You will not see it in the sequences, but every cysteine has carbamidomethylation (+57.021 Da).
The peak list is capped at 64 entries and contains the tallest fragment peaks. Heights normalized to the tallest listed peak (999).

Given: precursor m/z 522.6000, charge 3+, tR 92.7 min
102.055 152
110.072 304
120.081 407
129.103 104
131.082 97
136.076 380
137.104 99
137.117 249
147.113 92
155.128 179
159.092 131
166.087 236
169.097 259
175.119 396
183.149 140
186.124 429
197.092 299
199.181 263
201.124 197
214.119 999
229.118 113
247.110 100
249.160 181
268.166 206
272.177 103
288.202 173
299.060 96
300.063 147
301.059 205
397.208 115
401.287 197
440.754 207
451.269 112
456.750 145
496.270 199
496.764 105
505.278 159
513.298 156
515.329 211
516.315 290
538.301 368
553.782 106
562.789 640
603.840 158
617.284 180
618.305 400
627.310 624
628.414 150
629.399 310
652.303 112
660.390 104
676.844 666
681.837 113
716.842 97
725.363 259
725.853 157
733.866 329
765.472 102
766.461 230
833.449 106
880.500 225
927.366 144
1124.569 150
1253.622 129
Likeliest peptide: VNVEDEN[Deamidated]HINIIR
Certainty: tentative, 50%
Other possibilities: VNVEDENHIN[Deamidated]IIR - tentative, 40%
Neutral mass: 1564.778 Da
Ions assigned for the leading candidate: 175.119 y1; 288.202 y2; 401.287 y3; 515.329 y4; 628.414 y5; 765.472 y6; 880.500 y7; 440.754 y7(2+); 505.278 y8(2+); 1124.569 y9; 562.789 y9(2+); 1253.622 y10; 627.310 y10(2+); 676.844 y11(2+); 733.866 y12(2+); 214.119 b2; 496.270 y8-18(2+); 496.764 y8-17(2+); 553.782 y9-18(2+); 618.305 y10-18(2+); 197.092 b2-17; 186.124 a2; 201.124 VE-28 internal; 229.118 VE internal; 102.055 imm. E; 110.072 imm. H

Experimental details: Sampled organism(s): Homo sapiens. Cleaved with trypsin. Precursors were fragmented using HCD.